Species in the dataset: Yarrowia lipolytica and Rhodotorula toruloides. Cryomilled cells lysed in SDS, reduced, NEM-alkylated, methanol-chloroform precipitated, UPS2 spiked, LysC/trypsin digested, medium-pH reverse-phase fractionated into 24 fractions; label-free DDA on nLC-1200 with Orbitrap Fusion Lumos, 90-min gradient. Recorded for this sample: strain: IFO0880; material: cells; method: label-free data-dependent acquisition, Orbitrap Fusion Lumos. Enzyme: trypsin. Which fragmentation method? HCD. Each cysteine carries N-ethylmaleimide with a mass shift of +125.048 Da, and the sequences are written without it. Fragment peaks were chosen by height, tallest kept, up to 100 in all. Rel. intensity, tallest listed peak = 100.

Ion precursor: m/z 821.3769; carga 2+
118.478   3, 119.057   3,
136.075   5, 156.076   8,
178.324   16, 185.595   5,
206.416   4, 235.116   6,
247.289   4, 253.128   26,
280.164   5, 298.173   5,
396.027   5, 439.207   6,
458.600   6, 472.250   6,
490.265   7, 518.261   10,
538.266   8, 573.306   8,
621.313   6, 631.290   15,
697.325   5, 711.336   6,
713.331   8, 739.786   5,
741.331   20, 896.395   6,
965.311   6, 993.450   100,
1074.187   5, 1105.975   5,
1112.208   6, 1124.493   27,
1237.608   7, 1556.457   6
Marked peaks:
y1	156.076
y2	253.128
y3	439.207
y9	896.395
y10	993.450
y11	1124.493
y14^2	711.336
b5	518.261
y2-H2O	235.116
b6-H2O	631.290
a5	490.265
int(PSL-H2O)	280.164
int(PSL)	298.173
immonium Y	136.075
Interpretation: YGPSLMPGGSNAAWPH [probable]
Mods: none
Formula: C74H104N20O21S
Calculated mass: 1640.7406 Da
Bond coverage: 7 of 15
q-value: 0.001
Observed mass: 1640.739 Da
Order not fixed by the main ion series: Y1-G2, P3-L5, G8-A13